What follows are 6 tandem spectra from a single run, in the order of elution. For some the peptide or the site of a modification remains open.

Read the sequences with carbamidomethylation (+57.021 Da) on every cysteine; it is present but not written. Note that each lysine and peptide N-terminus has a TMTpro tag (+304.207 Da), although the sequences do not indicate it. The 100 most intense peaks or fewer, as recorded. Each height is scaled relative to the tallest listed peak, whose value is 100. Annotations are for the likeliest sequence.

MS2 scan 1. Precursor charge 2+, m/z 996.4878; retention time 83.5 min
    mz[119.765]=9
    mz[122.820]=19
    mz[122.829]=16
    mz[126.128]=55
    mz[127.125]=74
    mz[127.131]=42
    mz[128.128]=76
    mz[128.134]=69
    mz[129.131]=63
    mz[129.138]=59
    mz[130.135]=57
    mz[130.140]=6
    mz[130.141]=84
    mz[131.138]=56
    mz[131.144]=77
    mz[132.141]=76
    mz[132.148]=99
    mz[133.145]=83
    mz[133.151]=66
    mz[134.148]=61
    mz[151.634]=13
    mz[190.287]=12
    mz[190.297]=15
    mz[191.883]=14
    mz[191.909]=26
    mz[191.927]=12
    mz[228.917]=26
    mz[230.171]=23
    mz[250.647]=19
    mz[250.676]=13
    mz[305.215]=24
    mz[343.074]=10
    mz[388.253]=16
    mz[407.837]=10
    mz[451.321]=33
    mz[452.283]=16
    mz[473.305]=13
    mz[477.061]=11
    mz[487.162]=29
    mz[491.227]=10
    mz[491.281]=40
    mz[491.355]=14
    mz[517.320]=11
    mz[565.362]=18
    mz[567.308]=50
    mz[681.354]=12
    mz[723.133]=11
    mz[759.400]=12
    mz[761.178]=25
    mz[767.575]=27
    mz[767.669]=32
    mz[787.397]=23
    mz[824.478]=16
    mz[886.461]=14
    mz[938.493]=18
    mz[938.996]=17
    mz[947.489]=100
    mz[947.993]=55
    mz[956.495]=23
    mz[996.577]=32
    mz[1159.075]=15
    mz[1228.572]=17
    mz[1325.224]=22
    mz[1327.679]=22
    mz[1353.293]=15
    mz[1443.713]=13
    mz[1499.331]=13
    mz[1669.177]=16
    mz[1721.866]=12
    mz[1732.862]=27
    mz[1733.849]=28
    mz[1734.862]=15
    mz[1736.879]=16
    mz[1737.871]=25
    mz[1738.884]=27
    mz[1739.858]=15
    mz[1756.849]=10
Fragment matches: [(451.321, "y(1)+ +K"), (565.362, "y(2)+ +N"), (824.478, "y(5)+ +SAT"), (452.283, "b(1)+ +F"), (567.308, "b(2)+ +D"), (787.397, "b(4)+ +GY"), (886.461, "b(5)+ +V"), (1327.679, "y(10)-H3PO4+"), (1228.572, "b(9)-H3PO4+"), (759.400, "a(4)+"), (947.489, "prec-H3PO4++"), (305.215, "intact tag"), (126.128, "tag reporter"), (127.125, "tag reporter"), (127.131, "tag reporter"), (128.128, "tag reporter"), (128.134, "tag reporter"), (129.131, "tag reporter"), (129.138, "tag reporter"), (130.135, "tag reporter"), (130.140, "tag reporter"), (130.141, "tag reporter"), (131.138, "tag reporter"), (131.144, "tag reporter"), (132.141, "tag reporter"), (132.148, "tag reporter"), (133.145, "tag reporter"), (133.151, "tag reporter"), (134.148, "tag reporter"), (947.993, "prec-H3PO4++ M+1")]
Call: FDGYVS(ph)DSATNK
Confidence in the match: 95%
Chemical formula: C72[13C]14H133N16[15N]4O31P
Measured neutral mass: 1990.961 Da
Order taken from the database: G3-Y4, S6-D7, S8-T10

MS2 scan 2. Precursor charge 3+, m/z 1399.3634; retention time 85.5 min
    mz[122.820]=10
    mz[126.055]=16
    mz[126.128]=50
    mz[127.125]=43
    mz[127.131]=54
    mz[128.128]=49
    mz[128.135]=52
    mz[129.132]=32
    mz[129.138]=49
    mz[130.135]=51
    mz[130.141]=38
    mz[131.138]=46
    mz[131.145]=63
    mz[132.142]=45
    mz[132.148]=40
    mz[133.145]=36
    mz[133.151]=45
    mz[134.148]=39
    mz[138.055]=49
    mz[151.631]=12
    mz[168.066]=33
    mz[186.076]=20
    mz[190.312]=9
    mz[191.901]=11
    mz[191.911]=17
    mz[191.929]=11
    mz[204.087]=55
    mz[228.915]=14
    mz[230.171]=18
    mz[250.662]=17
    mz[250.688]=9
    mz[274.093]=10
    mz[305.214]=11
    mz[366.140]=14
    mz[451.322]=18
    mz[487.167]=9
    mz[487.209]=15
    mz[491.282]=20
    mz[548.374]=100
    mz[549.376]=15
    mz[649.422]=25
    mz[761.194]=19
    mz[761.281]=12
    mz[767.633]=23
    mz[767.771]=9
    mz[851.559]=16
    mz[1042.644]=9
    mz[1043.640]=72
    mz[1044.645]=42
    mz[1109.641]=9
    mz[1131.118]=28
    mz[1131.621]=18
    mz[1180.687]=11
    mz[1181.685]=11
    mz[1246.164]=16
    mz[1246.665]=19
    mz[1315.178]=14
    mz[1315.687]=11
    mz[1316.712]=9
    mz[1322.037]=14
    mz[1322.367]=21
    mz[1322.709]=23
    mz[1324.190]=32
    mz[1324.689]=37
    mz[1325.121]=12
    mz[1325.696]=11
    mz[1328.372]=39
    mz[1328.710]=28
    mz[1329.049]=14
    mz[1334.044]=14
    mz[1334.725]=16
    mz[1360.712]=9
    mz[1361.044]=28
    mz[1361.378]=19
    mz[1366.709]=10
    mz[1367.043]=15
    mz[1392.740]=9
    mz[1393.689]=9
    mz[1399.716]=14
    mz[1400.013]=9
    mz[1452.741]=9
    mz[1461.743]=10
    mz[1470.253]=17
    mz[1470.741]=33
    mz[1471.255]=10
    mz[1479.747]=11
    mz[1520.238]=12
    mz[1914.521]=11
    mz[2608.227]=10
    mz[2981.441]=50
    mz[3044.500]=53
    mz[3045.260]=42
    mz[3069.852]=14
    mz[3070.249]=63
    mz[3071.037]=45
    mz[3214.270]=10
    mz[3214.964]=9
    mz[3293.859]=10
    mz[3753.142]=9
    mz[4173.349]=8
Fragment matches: [(451.322, "y(1)+ +K"), (548.374, "y(2)+ +P"), (649.422, "y(3)+ +T"), (1043.640, "y(7)+"), (851.559, "b(2)+ +KN"), (1109.641, "b(4)+ +EE"), (1180.687, "b(5)+ +A"), (1131.118, "b(12)++"), (1246.164, "b(14)++ +TE"), (1324.190, "b(16)-H3PO4++"), (1366.709, "prec-H3PO4+++"), (1393.689, "prec-NH3+++"), (305.214, "intact tag"), (126.128, "tag reporter"), (127.125, "tag reporter"), (127.131, "tag reporter"), (128.128, "tag reporter"), (128.135, "tag reporter"), (129.132, "tag reporter"), (129.138, "tag reporter"), (130.135, "tag reporter"), (130.141, "tag reporter"), (131.138, "tag reporter"), (131.145, "tag reporter"), (132.142, "tag reporter"), (132.148, "tag reporter"), (133.145, "tag reporter"), (133.151, "tag reporter"), (134.148, "tag reporter"), (549.376, "y(2)+ M+1"), (1044.645, "y(7)+ M+1"), (1131.621, "b(12)++ M+1"), (1181.685, "b(5)+ M+1"), (1246.665, "b(14)++ M+1"), (1324.689, "b(16)-H3PO4++ M+1"), (1367.043, "prec-H3PO4+++ M+1")]
Call: KNEEAAEEGFKDTESS(ph)PGSS(ph)PPSLTPK
Confidence in the match: 65%
Also possible: KNEEAAEEGFKDTES(ph)SPGSS(ph)PPSLTPK (15%); KNEEAAEEGFKDTESS(ph)PGS(ph)SPPSLTPK (5%)
Measured neutral mass: 4195.068 Da

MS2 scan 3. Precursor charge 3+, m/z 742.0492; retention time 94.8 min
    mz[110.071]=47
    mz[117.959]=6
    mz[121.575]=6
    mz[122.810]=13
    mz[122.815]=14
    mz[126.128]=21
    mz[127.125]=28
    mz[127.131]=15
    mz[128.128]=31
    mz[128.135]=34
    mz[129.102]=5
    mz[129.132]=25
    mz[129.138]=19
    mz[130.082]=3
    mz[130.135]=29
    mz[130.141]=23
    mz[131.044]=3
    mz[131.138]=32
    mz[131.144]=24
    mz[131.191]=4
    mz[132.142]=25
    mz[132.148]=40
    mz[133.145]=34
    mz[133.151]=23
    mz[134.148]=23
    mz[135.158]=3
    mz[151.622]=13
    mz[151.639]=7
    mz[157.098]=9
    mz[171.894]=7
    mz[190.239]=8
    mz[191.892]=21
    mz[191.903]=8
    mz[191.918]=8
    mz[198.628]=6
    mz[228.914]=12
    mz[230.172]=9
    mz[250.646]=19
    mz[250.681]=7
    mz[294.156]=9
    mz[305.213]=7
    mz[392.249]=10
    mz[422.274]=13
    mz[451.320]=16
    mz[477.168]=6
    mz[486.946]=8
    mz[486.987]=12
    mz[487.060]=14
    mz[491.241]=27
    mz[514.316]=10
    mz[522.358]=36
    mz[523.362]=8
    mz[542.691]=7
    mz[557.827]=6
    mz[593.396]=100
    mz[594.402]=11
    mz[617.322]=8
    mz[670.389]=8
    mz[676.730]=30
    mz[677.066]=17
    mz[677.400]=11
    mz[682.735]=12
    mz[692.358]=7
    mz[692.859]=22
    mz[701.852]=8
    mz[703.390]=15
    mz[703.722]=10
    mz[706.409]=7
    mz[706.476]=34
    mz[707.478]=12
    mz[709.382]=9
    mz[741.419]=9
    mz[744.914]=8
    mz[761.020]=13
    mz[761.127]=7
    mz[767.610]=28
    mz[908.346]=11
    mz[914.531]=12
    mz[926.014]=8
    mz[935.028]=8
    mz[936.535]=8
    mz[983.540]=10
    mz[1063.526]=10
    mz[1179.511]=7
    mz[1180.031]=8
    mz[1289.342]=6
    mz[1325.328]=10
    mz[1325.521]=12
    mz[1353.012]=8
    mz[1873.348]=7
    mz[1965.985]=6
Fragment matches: [(451.320, "y(1)+ +K"), (522.358, "y(2)+ +A"), (593.396, "y(3)+ +A"), (706.476, "y(4)+ +I"), (422.274, "y(5)++ +H"), (514.316, "y(7)++ +PS"), (557.827, "y(8)++ +S"), (392.249, "b(1)+ +S"), (908.346, "b(5)-H2O+"), (1179.511, "b(8)-H2O+"), (709.382, "prec-H3PO4+++"), (110.071, "Imm-H"), (305.213, "intact tag"), (126.128, "tag reporter"), (127.125, "tag reporter"), (127.131, "tag reporter"), (128.128, "tag reporter"), (128.135, "tag reporter"), (129.132, "tag reporter"), (129.138, "tag reporter"), (130.135, "tag reporter"), (130.141, "tag reporter"), (131.138, "tag reporter"), (131.144, "tag reporter"), (132.142, "tag reporter"), (132.148, "tag reporter"), (133.145, "tag reporter"), (133.151, "tag reporter"), (134.148, "tag reporter"), (135.158, "tag reporter"), (523.362, "y(2)+ M+1"), (594.402, "y(3)+ M+1"), (707.478, "y(4)+ M+1")]
Call: SS(ph)S(ph)SLLASPSHIAAK
Confidence in the match: 60%
Also possible: SS(ph)SS(ph)LLASPSHIAAK (15%); SSS(ph)S(ph)LLASPSHIAAK (15%)
Measured neutral mass: 2223.126 Da

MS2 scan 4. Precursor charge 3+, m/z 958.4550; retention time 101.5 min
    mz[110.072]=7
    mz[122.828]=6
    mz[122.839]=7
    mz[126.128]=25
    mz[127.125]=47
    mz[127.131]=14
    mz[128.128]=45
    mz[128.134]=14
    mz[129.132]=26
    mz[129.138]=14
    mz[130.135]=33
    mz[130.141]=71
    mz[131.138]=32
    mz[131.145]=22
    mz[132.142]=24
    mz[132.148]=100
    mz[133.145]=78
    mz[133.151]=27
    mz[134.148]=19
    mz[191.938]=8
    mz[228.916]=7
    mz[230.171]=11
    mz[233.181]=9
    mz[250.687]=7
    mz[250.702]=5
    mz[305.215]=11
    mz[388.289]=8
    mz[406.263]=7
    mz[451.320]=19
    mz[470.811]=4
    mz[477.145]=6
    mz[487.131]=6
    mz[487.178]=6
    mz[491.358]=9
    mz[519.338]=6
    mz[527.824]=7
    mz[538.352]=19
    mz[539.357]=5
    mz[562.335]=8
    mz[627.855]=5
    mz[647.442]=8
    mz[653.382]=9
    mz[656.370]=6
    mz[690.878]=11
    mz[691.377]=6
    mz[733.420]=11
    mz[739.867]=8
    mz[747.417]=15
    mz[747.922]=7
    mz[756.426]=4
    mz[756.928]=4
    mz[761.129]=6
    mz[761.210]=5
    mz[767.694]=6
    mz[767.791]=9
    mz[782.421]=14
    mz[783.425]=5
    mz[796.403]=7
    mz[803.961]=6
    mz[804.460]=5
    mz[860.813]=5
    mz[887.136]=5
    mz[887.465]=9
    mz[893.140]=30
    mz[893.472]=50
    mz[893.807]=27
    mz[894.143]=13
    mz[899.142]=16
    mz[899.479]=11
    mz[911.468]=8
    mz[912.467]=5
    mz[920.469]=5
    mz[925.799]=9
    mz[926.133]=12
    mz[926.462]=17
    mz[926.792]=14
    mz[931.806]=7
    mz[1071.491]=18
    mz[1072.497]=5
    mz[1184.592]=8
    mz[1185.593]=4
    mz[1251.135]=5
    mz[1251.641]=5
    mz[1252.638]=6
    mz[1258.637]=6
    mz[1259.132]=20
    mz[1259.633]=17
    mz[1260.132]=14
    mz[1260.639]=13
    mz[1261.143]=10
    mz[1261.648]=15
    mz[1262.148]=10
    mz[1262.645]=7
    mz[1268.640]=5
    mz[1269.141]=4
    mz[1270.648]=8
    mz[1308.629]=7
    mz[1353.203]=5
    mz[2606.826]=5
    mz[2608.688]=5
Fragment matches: [(451.320, "y(1)+ +K"), (538.352, "y(2)+ +S"), (653.382, "y(3)+ +D"), (782.421, "y(4)+ +E"), (911.468, "y(5)+ +E"), (1071.491, "y(6)+ +C"), (1184.592, "y(7)+ +L"), (406.263, "b(1)+ +T"), (527.824, "b(4)++ +KSE"), (562.335, "b(5)-H3PO4++"), (627.855, "b(6)-H3PO4++"), (656.370, "b(7)-H3PO4++"), (739.867, "b(8)-H3PO4++"), (796.403, "b(9)-H3PO4++"), (925.799, "prec-H3PO4+++"), (305.215, "intact tag"), (126.128, "tag reporter"), (127.125, "tag reporter"), (127.131, "tag reporter"), (128.128, "tag reporter"), (128.134, "tag reporter"), (129.132, "tag reporter"), (129.138, "tag reporter"), (130.135, "tag reporter"), (130.141, "tag reporter"), (131.138, "tag reporter"), (131.145, "tag reporter"), (132.142, "tag reporter"), (132.148, "tag reporter"), (133.145, "tag reporter"), (133.151, "tag reporter"), (134.148, "tag reporter"), (539.357, "y(2)+ M+1"), (783.425, "y(4)+ M+1"), (912.467, "y(5)+ M+1"), (926.133, "prec-H3PO4+++ M+1"), (926.462, "prec-H3PO4+++ M+2"), (926.792, "prec-H3PO4+++ M+3"), (1072.497, "y(6)+ M+1"), (1185.593, "y(7)+ M+1")]
Call: TKSES(ph)MGS(ph)LLCEEDSK
Confidence in the match: 99%
Chemical formula: C95[13C]21H198N22[15N]6O46P2S2
Measured neutral mass: 2872.343 Da
Order taken from the database: K2-E4, S5-L9

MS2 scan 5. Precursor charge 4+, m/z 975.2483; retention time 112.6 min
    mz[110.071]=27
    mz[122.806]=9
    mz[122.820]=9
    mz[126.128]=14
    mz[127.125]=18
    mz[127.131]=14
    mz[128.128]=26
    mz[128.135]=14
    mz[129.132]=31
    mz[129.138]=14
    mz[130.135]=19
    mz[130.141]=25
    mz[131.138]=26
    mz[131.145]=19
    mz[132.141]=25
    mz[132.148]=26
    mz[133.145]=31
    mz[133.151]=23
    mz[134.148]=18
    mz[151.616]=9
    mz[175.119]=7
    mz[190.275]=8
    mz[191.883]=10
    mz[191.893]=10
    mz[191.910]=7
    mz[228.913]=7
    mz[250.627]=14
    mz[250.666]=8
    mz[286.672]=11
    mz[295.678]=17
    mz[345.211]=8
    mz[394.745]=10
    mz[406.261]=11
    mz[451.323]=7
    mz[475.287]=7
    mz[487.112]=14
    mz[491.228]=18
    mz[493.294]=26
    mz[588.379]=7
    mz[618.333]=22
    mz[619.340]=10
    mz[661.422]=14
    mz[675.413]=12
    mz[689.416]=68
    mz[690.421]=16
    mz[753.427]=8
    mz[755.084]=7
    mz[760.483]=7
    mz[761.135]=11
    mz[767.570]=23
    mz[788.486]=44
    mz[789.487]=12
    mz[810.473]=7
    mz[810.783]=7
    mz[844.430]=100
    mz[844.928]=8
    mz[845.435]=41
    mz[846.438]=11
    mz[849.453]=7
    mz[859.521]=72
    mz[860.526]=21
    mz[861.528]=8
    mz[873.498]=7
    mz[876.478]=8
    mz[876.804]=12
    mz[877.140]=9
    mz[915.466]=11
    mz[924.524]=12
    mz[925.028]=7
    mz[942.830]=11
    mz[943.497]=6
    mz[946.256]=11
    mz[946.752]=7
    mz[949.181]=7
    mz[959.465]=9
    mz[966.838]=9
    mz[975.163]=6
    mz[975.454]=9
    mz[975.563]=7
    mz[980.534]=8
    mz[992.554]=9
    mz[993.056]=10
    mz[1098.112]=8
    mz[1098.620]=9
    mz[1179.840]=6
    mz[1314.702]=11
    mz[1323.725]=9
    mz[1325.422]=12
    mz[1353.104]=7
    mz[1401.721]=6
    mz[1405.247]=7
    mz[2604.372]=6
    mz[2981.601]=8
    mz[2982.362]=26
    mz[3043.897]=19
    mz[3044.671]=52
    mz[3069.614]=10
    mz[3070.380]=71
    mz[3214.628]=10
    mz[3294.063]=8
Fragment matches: [(175.119, "y(1)+ +R"), (618.333, "y(5)+"), (844.430, "y(7)+ +PE"), (959.465, "y(8)+ +D"), (873.498, "y(12)++"), (992.554, "y(14)++ +HT"), (406.261, "b(1)+ +T"), (493.294, "b(2)+ +S"), (689.416, "b(4)+ +PV"), (788.486, "b(5)+ +V"), (859.521, "b(6)+ +A"), (475.287, "b(2)-H2O+"), (661.422, "a(4)+"), (110.071, "Imm-H"), (126.128, "tag reporter"), (127.125, "tag reporter"), (127.131, "tag reporter"), (128.128, "tag reporter"), (128.135, "tag reporter"), (129.132, "tag reporter"), (129.138, "tag reporter"), (130.135, "tag reporter"), (130.141, "tag reporter"), (131.138, "tag reporter"), (131.145, "tag reporter"), (132.141, "tag reporter"), (132.148, "tag reporter"), (133.145, "tag reporter"), (133.151, "tag reporter"), (134.148, "tag reporter"), (619.340, "y(5)+ M+1"), (690.421, "b(4)+ M+1"), (789.487, "b(5)+ M+1"), (845.435, "y(7)+ M+1"), (846.438, "y(7)+ M+2"), (860.526, "b(6)+ M+1"), (861.528, "b(6)+ M+2"), (993.056, "y(14)++ M+1")]
Call: TSPVVAPTS(ph)EPSS(ph)PLHTQLLKDPEPAFQR
Confidence in the match: 30%
Also possible: TSPVVAPTSEPS(ph)S(ph)PLHTQLLKDPEPAFQR (30%); TSPVVAPT(ph)SEPSS(ph)PLHTQLLKDPEPAFQR (10%); TSPVVAPTS(ph)EPS(ph)SPLHTQLLKDPEPAFQR (10%)
Measured neutral mass: 3896.964 Da

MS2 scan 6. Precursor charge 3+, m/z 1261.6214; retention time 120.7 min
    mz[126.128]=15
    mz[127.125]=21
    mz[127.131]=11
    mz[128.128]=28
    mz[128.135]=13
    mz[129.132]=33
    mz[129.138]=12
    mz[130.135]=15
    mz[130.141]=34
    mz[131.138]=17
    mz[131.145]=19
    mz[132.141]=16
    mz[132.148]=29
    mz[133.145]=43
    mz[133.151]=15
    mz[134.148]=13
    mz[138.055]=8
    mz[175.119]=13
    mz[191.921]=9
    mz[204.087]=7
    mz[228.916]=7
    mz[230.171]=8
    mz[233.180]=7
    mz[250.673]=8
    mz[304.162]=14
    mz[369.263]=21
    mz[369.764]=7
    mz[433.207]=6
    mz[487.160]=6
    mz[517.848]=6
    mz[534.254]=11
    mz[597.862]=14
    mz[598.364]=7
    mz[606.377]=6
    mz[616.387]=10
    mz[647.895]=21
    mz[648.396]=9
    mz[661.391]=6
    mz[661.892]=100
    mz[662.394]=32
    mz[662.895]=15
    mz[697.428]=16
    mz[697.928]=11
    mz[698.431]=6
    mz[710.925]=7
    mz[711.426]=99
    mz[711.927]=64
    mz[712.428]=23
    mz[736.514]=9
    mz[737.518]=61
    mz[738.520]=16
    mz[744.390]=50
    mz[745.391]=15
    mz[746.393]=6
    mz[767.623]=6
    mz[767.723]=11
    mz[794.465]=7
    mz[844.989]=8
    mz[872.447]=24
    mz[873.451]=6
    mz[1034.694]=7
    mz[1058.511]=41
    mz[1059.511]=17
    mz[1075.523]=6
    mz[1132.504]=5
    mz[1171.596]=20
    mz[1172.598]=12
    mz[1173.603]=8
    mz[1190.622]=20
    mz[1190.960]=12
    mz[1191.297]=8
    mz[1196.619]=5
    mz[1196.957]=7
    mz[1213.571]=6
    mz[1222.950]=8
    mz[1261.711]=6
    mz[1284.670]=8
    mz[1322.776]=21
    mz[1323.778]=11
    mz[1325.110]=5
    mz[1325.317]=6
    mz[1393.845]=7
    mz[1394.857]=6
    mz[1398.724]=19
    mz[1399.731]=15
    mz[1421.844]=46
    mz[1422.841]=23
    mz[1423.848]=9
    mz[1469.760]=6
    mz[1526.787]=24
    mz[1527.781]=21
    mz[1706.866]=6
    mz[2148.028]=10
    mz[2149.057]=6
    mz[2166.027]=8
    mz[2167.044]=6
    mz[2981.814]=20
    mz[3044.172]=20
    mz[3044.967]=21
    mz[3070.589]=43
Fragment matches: [(175.119, "y(1)+ +R"), (304.162, "y(2)+ +E"), (433.207, "y(3)+ +E"), (534.254, "y(4)+ +T"), (744.390, "y(6)+ +PL"), (872.447, "y(7)+ +Q"), (1058.511, "y(9)+ +GE"), (1171.596, "y(10)+ +L"), (1284.670, "y(11)+ +L"), (1398.724, "y(13)+ +GG"), (1469.760, "y(14)+ +A"), (1526.787, "y(15)+ +G"), (737.518, "b(1)+ +K"), (369.263, "b(1)++"), (1034.694, "b(4)+ +PSL"), (517.848, "b(4)++"), (597.862, "b(5)++ +C"), (1322.776, "b(6)+ +Q"), (661.892, "b(6)++"), (1421.844, "b(7)+ +V"), (711.426, "b(7)++"), (1132.504, "y(22)-H3PO4++"), (794.465, "b(9)-H3PO4++"), (844.989, "b(10)-H3PO4++"), (1393.845, "a(7)+"), (126.128, "tag reporter"), (127.125, "tag reporter"), (127.131, "tag reporter"), (128.128, "tag reporter"), (128.135, "tag reporter"), (129.132, "tag reporter"), (129.138, "tag reporter"), (130.135, "tag reporter"), (130.141, "tag reporter"), (131.138, "tag reporter"), (131.145, "tag reporter"), (132.141, "tag reporter"), (132.148, "tag reporter"), (133.145, "tag reporter"), (133.151, "tag reporter"), (134.148, "tag reporter"), (369.764, "b(1)++ M+1"), (598.364, "b(5)++ M+1"), (662.394, "b(6)++ M+1"), (662.895, "b(6)++ M+2"), (711.927, "b(7)++ M+1"), (712.428, "b(7)++ M+2"), (738.520, "b(1)+ M+1"), (745.391, "y(6)+ M+1"), (746.393, "y(6)+ M+2"), (873.451, "y(7)+ M+1"), (1059.511, "y(9)+ M+1"), (1172.598, "y(10)+ M+1"), (1173.603, "y(10)+ M+2"), (1323.778, "b(6)+ M+1"), (1394.857, "a(7)+ M+1"), (1399.731, "y(13)+ M+1"), (1422.841, "b(7)+ M+1"), (1423.848, "b(7)+ M+2"), (1527.781, "y(15)+ M+1")]
Call: KPSLCQVPS(ph)TSS(ph)TDGAGGLLGEQPLTEER
Confidence in the match: 70%
Also possible: KPSLCQVPS(ph)TS(ph)STDGAGGLLGEQPLTEER (15%); KPSLCQVPS(ph)TSST(ph)DGAGGLLGEQPLTEER (5%)
Measured neutral mass: 3781.842 Da

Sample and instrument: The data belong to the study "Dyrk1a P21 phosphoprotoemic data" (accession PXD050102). Source organism: Mus musculus. Sample details: material: whole brain; time: postnatal day 21; extract: phosphopeptide immunoaffinity enrichment. Enzyme used for proteolysis: trypsin. The spectra come from Orbitrap Fusion, and fragmentation was by HCD.